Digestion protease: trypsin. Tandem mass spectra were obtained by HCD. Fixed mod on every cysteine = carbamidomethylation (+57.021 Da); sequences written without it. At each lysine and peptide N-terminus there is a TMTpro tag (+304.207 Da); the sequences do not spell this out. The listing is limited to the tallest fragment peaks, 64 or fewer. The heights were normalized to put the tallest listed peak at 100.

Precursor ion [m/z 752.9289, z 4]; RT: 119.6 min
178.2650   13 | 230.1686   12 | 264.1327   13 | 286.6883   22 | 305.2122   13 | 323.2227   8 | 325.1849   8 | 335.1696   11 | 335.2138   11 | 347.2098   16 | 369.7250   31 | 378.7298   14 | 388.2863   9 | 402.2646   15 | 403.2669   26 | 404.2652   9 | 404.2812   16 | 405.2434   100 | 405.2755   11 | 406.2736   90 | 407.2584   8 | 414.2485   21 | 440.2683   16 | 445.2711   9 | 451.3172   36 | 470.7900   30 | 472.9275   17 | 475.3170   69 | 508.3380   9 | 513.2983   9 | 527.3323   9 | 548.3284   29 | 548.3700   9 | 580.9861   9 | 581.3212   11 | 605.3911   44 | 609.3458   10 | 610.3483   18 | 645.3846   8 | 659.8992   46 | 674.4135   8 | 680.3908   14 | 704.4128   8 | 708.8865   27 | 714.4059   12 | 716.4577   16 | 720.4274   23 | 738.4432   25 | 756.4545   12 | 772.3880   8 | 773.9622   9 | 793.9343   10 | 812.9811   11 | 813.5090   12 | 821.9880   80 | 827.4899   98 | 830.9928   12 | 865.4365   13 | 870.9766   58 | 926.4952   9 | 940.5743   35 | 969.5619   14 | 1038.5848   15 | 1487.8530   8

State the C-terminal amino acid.
Lysine, symbol K.

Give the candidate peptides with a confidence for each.
VAPPSALLSQPGGLPKDS(+79.97)PGK (very high)

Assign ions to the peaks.
y1 +K 451.3172, y2 +G 508.3380, y3 +P 605.3911, y4 +S(+79.97) 772.3880, y7²⁺ +PKD 708.8865, y7³⁺ 472.9275, y9²⁺ +GL 793.9343, y11²⁺ +PG 870.9766, y11³⁺ 580.9861, b1 +V 404.2812, b2 +A 475.3170, b5 +PPS 756.4545, b6 +A 827.4899, b7 +L 940.5743, y4-H3PO4 674.4135, y7-H3PO4²⁺ 659.8992, y11-H3PO4²⁺ 821.9880, y12-NH3²⁺ 926.4952, b5-H2O 738.4432, int PGGL 325.1849, int PKD 645.3846, tag ion 305.2122, y11³⁺ iso1 581.3212

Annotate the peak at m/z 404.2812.
The ion b1 accounts for m/z 404.2812: the first residue (V), charge 1+.

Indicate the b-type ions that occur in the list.
b1, b2, b5, b6 and b7.